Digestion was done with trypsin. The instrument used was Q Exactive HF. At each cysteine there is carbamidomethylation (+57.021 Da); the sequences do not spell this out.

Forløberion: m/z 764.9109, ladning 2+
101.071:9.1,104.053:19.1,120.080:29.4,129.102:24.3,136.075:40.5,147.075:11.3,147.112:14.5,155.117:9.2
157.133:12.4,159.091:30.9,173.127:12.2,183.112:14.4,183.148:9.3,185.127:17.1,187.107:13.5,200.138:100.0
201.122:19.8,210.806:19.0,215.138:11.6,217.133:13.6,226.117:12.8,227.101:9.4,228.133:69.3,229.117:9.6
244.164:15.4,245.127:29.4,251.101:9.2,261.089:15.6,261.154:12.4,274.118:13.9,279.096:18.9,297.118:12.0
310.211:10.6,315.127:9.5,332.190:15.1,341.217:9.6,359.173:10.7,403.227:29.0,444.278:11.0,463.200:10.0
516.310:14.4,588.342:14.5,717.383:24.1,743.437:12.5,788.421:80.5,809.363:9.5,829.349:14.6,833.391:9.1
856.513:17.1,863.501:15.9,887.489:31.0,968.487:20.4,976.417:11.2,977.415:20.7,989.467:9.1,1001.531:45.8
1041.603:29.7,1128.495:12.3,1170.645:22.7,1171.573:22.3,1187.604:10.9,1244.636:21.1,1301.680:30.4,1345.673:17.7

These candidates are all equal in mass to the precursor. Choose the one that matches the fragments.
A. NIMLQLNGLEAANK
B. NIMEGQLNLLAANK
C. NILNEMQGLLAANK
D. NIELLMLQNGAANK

Answer: B (NIMEGQLNLLAANK). b and y ions matched: 8 for A, 12 for B, 8 for C and 6 for D.

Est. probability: 99%
Fragment annotation: 147.11: y1+, 261.15: y2+, 332.19: y3+, 403.23: y4+, 516.31: y5+, 743.44: y7+, 856.51: y8+, 1041.60: y10+, 1170.65: y11+, 1301.68: y12+, 228.13: b2+, 359.17: b3+, 129.10: y1-H2O+, 200.14: a2+, 297.12: int. EGQ-H2O, 315.13: int. EGQ, 341.22: int. LNL, 101.07: imm(Q), 104.05: imm(M)